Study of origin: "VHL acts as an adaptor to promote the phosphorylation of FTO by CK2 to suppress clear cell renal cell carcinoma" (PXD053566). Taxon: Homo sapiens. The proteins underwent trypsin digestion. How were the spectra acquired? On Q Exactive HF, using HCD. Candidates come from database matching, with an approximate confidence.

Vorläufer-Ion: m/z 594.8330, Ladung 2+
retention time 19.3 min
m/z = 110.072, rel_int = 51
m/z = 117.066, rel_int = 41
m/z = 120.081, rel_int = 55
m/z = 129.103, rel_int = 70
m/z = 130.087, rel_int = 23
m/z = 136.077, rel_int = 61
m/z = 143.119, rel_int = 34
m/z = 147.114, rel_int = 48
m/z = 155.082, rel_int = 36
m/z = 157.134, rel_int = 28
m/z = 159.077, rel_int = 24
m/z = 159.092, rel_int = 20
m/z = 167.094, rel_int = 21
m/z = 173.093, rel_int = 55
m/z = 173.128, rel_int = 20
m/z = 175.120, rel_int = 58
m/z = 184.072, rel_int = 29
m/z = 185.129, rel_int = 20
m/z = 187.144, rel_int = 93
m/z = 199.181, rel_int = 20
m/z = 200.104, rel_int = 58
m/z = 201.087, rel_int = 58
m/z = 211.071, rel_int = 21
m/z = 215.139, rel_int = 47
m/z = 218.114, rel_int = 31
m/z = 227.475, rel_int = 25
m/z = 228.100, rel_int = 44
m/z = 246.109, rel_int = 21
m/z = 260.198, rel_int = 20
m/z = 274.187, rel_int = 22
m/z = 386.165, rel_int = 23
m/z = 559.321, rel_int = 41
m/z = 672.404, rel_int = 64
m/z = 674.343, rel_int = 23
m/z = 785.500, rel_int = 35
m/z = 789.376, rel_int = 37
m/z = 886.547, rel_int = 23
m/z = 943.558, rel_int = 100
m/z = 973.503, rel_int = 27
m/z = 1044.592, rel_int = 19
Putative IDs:
1. (+57.02)-STGTLLNNAIK - 80%
2. another sequence or form - 20%
Precursor neutral mass: 1187.651 Da
Fragment annotation:
943.56  y9
129.10  y1-H2O
672.40  y6
147.11  y1
228.10  b2-H2O
559.32  y5
117.07  a1
785.50  y7
218.11  a2
386.17  b4-H2O
886.55  y8
130.09  y1-NH3
246.11  b2
260.20  y2
1044.59  y10